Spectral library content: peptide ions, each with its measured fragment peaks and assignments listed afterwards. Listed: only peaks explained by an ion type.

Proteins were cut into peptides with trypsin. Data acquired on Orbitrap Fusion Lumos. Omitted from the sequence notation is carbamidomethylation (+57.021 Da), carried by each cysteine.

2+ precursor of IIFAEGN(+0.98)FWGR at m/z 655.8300
175.119 34 y1
199.180 77 a2
227.175 45 b2
445.282 100 b4
565.288 51 y4
737.348 38 y6
866.385 51 y7
937.429 40 y8
1084.504 85 y9
Assignment confidence: confident